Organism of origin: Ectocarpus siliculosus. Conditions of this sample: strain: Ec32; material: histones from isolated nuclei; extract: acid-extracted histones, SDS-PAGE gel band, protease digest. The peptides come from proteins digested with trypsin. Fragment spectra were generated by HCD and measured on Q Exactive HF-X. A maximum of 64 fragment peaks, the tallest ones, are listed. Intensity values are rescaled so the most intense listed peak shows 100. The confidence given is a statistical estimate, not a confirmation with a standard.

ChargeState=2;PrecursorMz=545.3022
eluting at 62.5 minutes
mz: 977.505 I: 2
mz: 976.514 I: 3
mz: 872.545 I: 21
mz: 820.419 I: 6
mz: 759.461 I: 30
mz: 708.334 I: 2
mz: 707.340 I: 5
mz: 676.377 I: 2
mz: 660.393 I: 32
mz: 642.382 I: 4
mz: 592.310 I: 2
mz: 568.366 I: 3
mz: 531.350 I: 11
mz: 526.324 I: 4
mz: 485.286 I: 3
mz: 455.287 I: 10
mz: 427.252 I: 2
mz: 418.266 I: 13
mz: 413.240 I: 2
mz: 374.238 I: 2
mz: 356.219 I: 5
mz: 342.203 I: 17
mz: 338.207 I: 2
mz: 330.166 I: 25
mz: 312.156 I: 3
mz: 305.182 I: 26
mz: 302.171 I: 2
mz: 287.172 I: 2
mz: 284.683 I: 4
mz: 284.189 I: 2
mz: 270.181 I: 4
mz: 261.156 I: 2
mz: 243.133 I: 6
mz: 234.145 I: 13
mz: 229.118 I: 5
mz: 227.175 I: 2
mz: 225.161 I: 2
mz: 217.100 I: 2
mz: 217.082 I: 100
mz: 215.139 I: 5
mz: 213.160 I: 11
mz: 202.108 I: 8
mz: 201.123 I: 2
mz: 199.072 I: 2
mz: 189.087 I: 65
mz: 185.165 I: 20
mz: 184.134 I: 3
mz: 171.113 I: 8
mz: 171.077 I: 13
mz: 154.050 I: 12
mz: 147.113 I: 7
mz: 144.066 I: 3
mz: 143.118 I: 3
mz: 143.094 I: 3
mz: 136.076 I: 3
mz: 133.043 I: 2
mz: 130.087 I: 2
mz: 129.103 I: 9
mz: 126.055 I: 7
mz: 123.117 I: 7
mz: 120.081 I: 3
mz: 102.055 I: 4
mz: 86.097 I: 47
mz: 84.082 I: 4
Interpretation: IGVIDSMLNK (0.90)
Chemical formula: C47H84N12O15S
Calculated monoisotopic mass: 1088.5900 Da
Bond coverage: 8 of 9
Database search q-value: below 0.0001
Protein's organism: Ectocarpus siliculosus
Fragment ions: 84.082 imm. K-NH3 | 86.097 imm. L/I | 129.103 y_1-H2O+ | 130.087 y_1-NH3+ | 143.118 a_2+ | 147.113 y_1+ | 171.113 b_2+ | 261.156 y_2+ | 270.181 b_3+ | 374.238 y_3+ | 592.310 y_5+ | 707.340 y_6+ | 820.419 y_7+ | 976.514 y_9+
Further peaks fit a co-eluting peptide: SELVELIASK/2 at m/z 544.81, with 217.082 b_2+ | 234.145 y_2+ | 305.182 y_3+ | 330.166 b_3+ | 418.266 y_4+ | 531.350 y_5+ | 660.393 y_6+ | 759.461 y_7+ | 872.545 y_8+